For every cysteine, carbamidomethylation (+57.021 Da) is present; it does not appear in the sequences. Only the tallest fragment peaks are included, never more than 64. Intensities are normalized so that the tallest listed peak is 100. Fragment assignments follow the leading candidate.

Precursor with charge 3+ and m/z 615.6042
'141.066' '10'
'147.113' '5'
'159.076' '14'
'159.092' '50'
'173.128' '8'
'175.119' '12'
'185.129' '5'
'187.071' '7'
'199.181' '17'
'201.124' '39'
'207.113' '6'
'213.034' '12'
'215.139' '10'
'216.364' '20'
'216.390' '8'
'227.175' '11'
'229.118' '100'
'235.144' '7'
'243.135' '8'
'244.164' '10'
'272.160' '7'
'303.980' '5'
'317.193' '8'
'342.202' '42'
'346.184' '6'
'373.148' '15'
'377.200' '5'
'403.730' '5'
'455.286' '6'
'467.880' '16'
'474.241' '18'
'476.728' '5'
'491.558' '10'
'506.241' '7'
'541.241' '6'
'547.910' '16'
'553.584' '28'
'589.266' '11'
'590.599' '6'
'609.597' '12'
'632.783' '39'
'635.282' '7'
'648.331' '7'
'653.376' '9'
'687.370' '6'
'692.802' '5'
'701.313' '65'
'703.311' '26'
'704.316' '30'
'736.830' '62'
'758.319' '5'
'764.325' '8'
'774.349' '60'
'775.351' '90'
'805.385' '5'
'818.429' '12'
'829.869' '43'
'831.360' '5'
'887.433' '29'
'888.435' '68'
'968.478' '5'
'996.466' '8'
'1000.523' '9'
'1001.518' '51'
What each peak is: 701.31 (y11++), 736.83 (y12++), 159.09 (imm. W), 829.87 (y13++), 632.78 (y10++), 553.58 (y13+++), 373.15 (b3), 159.08 (a2), 609.60 (p-H2O+++), 175.12 (y1), 589.27 (y9++), 491.56 (y12+++), 764.33 (y6), 635.28 (y5), 187.07 (b2), 506.24 (y4), 541.24 (b9++), 692.80 (y11-NH3++), 377.20 (y3), 476.73 (b8++)
Best hit: GEWAHSRQEEEEMAR
Confidence in the match: near certain
PTMs: none
Chemical formula: C75H113N25O28S
Calculated monoisotopic mass: 1843.7908 Da
Precursor mass error: +0.0 ppm
From protein: Chromogranin-A (CHGA, P05059)
Location: 290-304
Neutral mass: 1843.791 Da
Probable co-eluting peptide: VEIIANDQGNR, charge 2, m/z 614.82; its peaks: 229.12 (b2), 342.20 (b3), 346.18 (y3), 455.29 (b4), 474.24 (y4), 703.31 (y6), 774.35 (y7), 887.43 (y8), 1000.52 (y9)

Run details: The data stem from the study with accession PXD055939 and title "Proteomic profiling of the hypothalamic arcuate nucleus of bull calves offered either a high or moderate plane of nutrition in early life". The sample under study is from Bos taurus. Sample conditions: material: hypothalamic arcuate nucleus. Digestion was done with trypsin. Fragmentation was carried out by HCD, with Q Exactive HF as the instrument.